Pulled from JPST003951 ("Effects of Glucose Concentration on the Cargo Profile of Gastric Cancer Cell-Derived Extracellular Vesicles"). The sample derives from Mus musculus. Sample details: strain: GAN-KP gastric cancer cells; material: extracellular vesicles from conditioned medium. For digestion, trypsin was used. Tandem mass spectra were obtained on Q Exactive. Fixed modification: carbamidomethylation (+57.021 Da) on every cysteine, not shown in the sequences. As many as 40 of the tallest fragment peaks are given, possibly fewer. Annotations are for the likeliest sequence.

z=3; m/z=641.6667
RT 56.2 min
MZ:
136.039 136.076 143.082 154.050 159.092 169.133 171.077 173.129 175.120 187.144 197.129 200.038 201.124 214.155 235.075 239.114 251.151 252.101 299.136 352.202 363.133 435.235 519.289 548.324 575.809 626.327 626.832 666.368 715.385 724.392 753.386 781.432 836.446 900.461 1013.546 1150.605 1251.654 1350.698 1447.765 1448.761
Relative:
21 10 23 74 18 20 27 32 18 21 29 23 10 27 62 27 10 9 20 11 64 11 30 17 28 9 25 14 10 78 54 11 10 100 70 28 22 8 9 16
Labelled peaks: 175.120 -> y1+ | 519.289 -> y5+ | 666.368 -> y6+ | 753.386 -> y7+ | 900.461 -> y8+ | 1013.546 -> y9+ | 1150.605 -> y10+ | 575.809 -> y10++ | 1251.654 -> y11+ | 626.327 -> y11++ | 1350.698 -> y12+ | 1447.765 -> y13+ | 724.392 -> y13++ | 235.075 -> b2+ | 363.133 -> b3+ | 715.385 -> y13-H2O++ | 836.446 -> y15-NH3++ | 171.077 -> b2-CH4SO+ | 299.136 -> b3-CH4SO+ | 169.133 -> PV-CO internal | 173.129 -> VT-CO internal | 197.129 -> PV internal | 201.124 -> VT internal | 239.114 -> TH internal | 251.151 -> HL internal | 352.202 -> THL internal | 435.235 -> PVTH internal | 548.324 -> PVTHL internal
First choice: SM(ox)QLPVTHLFSFGLSSR [99%]
Calculated monoisotopic mass: 1921.9720 Da
Bonds covered: 12 of 16
Protein match: GPI inositol-deacylase (Pgap1, Q3UUQ7)
Taxon: Mus musculus
Neutral mass: 1921.978 Da